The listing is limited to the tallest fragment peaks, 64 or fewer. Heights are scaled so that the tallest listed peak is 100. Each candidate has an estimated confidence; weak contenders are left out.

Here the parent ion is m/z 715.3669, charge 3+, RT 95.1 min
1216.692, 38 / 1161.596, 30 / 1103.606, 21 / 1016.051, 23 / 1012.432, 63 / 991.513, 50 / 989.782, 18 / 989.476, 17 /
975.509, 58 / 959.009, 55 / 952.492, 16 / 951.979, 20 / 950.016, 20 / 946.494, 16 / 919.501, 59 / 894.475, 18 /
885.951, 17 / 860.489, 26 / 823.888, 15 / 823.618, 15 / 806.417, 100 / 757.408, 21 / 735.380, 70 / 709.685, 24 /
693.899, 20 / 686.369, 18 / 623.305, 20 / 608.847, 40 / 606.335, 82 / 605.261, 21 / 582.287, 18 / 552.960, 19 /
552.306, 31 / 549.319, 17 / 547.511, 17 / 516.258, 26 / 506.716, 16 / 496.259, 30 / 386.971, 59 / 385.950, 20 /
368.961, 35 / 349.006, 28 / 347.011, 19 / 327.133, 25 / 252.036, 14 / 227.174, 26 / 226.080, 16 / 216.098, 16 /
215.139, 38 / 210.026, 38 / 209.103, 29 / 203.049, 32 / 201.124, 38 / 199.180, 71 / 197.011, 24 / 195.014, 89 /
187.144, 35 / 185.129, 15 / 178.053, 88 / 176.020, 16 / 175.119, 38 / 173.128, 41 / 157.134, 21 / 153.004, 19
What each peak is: 175.119 = y1+ +R; 549.319 = y4+ +FQV; 606.335 = y5+ +G; 735.380 = y6+ +E; 806.417 = y7+ +A; 919.501 = y8+ +L; 1161.596 = y12+; 951.979 = y19++; 757.408 = b7+
Likeliest peptide: IQKAQGMPEGGGALAEGFQVR [90%]
Formula: C92H150N28O29S; Precursor error: -2.6 ppm; Intensity explained: 21%; Bond coverage: 9 of 20; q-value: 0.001; Protein match: Mitofusin-2 (MFN2, O95140); Position in protein: 314-334; Neutral mass: 2143.079 Da; Residues the ladder does not order: I1-Q2, K3-M7, P8-E9, G10-A13, F18-V20
Probably co-isolated: TILKDATLTALDR [z=2] - 215.139 = b2+; 860.489 = y8+; 975.509 = y9+; 1103.606 = y10+; 1216.692 = y11+

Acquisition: Organisms in this study: Homo sapiens and Mus musculus. Enzyme: trypsin. Spectrometer: Q Exactive.